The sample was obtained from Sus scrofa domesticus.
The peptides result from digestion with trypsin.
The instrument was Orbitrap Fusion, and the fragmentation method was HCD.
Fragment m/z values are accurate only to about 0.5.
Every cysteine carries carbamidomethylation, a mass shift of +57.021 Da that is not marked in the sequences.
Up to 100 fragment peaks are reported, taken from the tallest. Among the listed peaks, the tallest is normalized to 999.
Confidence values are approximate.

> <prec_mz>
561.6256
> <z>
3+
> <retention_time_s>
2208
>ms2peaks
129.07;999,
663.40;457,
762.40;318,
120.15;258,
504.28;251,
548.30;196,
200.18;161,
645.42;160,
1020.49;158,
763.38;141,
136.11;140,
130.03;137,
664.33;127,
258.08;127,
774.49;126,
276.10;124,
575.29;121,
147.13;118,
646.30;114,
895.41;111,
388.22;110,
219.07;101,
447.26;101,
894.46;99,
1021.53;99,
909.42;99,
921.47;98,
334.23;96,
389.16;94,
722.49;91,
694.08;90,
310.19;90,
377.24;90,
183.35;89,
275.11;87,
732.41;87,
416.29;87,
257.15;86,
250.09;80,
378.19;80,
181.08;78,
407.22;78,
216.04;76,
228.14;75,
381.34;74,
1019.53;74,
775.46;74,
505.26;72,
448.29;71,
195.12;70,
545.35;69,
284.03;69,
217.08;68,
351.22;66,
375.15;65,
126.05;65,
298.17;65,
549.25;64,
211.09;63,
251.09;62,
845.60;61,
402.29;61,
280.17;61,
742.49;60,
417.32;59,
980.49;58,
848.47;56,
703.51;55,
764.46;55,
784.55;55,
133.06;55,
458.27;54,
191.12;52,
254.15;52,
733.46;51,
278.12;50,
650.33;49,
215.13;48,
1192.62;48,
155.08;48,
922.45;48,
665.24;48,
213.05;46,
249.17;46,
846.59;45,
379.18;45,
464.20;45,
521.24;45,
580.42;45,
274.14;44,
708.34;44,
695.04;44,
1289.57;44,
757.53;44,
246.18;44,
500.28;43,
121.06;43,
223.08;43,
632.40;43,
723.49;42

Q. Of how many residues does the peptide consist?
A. 15 residues long.

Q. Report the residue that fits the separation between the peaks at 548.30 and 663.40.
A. The spacing comes out at 115.10. That corresponds to aspartate (D), residue mass 115.03.

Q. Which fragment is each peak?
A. {"y1 +K": 147.13, "y2 +Q": 275.11, "y4 +CL": 548.30, "y5 +D": 663.40, "y6 +V": 762.40, "y7 +F": 909.42, "y8 +A": 980.49, "y10 +PD": 1192.62, "y11 +P": 1289.57, "y11(2+)": 645.42, "y12(2+) +P": 694.08, "y13(2+) +P": 742.49, "b2 +AK": 200.18, "b5(2+) +PPP": 246.18, "b7 +PD": 703.51, "b8 +A": 774.49, "b9 +F": 921.47, "b10 +V": 1020.49, "y1-H2O": 129.07, "y2-H2O": 257.15, "y2-NH3": 258.08, "b3-NH3": 280.17, "b4-NH3": 377.24, "F immonium": 120.15, "y4+i": 549.25, "y5+i": 664.33, "y6+i": 763.38, "b8+i": 775.46, "b9+i": 922.45, "b10+i": 1021.53}

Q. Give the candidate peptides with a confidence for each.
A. AKPPPPDAFVDCLQK
Match confidence: 99%

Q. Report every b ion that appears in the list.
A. b2, b5, b7, b8, b9 and b10.

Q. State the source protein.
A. Epidermal growth factor receptor kinase substrate 8 (EPS8, A0A4X1V8B5), residues 336 to 350 (other genes whose proteins hold it: 1).

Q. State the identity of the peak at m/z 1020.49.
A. The ion b10 gives the peak at m/z 1020.49; it corresponds to the first 10 residues (AKPPPPDAFV), charge 1+.

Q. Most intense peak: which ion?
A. The signal at m/z 129.07 corresponds to y1-H2O, namely the last residue (K), charge 1+ after loss of water.